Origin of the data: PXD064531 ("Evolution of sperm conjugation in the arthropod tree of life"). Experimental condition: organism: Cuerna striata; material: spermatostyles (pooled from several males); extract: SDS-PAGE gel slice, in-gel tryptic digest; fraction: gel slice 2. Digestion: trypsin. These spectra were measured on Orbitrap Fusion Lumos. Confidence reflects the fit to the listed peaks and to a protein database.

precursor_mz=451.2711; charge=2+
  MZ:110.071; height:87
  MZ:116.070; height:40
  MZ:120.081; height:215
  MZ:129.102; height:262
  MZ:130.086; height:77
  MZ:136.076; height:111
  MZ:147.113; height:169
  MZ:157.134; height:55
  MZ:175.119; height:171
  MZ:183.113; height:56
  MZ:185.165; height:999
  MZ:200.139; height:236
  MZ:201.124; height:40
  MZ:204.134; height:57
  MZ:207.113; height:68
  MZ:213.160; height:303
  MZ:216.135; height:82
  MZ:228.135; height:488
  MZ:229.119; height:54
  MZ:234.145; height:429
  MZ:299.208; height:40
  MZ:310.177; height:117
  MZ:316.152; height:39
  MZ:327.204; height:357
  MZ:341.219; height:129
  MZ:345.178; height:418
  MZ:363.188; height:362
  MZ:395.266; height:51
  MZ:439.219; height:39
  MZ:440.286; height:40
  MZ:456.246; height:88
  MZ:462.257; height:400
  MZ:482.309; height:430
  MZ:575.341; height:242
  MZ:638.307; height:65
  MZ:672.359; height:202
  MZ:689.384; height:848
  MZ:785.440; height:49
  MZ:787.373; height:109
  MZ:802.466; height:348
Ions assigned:
| m/z | ion |
|---|---|
| 147.11 | y1 +K |
| 234.15 | y2 +S |
| 363.19 | y3 +E |
| 462.26 | y4 +V |
| 575.34 | y5 +L |
| 689.38 | y6 +N |
| 802.47 | y7 +L |
| 213.16 | b2 +VL |
| 327.20 | b3 +N |
| 440.29 | b4 +L |
| 129.10 | y1-H2O |
| 130.09 | y1-NH3 |
| 216.14 | y2-H2O |
| 345.18 | y3-H2O |
| 672.36 | y6-NH3 |
| 785.44 | y7-NH3 |
| 310.18 | b3-NH3 |
| 185.17 | a2 |
| 299.21 | a3 |
| 200.14 | int(LN-CO) |
| 201.12 | int(VE-CO) |
| 228.14 | int(LN) |
| 229.12 | int(VE) |
| 316.15 | int(VES) |
| 341.22 | int(LNL) |
| 456.25 | int(NLVE) |
Candidate: VLNLVESK
Reliability: 99%
PTMs: none | Theoretical neutral mass: 900.5280 Da | Precursor mass error: -0.4 ppm | Cleavages seen: 7 of 7 | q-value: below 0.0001 | From protein: Enoyl-[acyl-carrier-protein] reductase, mitochondrial (g.20942, A0A1B6EQ08) | Observed mass: 900.528 Da | Order not fixed by the main ion series: none